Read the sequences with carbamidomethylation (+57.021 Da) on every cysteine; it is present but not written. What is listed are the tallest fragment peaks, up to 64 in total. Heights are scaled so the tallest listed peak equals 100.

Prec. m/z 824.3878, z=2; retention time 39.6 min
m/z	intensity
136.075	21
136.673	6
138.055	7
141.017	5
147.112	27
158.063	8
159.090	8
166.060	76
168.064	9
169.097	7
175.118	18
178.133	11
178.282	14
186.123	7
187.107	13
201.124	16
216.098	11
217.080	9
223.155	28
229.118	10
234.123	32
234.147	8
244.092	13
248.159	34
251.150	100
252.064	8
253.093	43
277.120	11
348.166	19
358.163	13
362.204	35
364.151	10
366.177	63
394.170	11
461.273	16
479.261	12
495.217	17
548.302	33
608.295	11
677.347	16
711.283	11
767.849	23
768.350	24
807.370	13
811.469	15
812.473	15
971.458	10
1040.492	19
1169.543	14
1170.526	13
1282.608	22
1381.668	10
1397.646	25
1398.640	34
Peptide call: IHDLESEFESVNTK (prob. 0.90)
Monoisotopic mass: 1646.7788 Da
Neutral mass: 1646.761 Da
Annotated peaks:
251.15	b2
366.18	b3
253.09	internal HD
362.20	y3
1398.64	y12 iso1
248.16	y2
548.30	y5
223.16	a2
147.11	y1
1397.65	y12
768.35	y13(2+) iso1
767.85	y13(2+)
1282.61	y11
1040.49	y9
348.17	b3-H2O
495.22	internal HDLE
461.27	y4
201.12	internal DL-CO
677.35	y6
1169.54	y10
358.16	internal DLE
187.11	internal SV
479.26	b4
277.12	internal EF
608.30	b5
216.10	internal NT
971.46	b8
229.12	internal DL
364.15	internal SEF
217.08	internal ES
169.10	internal SV-H2O

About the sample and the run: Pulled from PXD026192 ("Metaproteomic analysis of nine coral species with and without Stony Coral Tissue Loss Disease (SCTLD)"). The sample: organism: Dichocoenia stokesii; material: coral nubbin (tissue with skeleton). The proteins were cleaved with trypsin. Recorded on Orbitrap Fusion Lumos.